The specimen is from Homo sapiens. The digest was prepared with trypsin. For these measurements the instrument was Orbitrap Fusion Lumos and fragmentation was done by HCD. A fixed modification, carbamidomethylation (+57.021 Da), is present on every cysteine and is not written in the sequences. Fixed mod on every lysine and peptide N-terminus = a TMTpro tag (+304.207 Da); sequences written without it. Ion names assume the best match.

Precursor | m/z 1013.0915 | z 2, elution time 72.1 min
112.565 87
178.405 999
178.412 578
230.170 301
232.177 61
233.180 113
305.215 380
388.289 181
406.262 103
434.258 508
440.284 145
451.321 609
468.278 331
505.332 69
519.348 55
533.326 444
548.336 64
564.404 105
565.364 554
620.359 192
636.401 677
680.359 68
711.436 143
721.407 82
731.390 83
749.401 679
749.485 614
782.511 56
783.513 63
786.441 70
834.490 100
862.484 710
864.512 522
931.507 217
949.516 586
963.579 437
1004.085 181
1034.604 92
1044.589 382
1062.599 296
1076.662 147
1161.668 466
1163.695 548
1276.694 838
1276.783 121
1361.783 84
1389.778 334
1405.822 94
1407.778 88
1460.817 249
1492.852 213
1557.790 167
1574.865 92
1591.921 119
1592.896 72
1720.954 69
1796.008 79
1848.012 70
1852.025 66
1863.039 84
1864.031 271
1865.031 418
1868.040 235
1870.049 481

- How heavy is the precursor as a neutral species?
  2024.168 Da, i.e. (m/z − 1.00728) × 2.

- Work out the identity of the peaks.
    451.321 y1 +K
  565.364 y2 +N
  636.401 y3 +A
  749.485 y4 +I
  864.512 y5 +D
  963.579 y6 +V
  1076.662 y7 +I
  1163.695 y8 +S
  1276.783 y9 +I
  1405.822 y10 +E
  1492.852 y11 +S
  1591.921 y12 +V
  434.258 b1 +E
  533.326 b2 +V
  620.359 b3 +S
  749.401 b4 +E
  862.484 b5 +I
  949.516 b6 +S
  1062.599 b7 +I
  1161.668 b8 +V
  1276.694 b9 +D
  1389.778 b10 +I
  1460.817 b11 +A
  1574.865 b12 +N
  548.336 y2-NH3
  731.390 b4-H2O
  931.507 b6-H2O
  1044.589 b7-H2O
  406.262 a1
  505.332 a2
  721.407 a4
  834.490 a5
  1034.604 a7
  1361.783 a10
  1004.085 p-H2O 2+
  305.215 cleaved tag

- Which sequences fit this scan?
  EVSEISIVDIANK - 0.99

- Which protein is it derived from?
  Golgin subfamily B member 1 (GOLGB1, Q14789), residues 523 to 535.

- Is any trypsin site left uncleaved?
  No site was missed.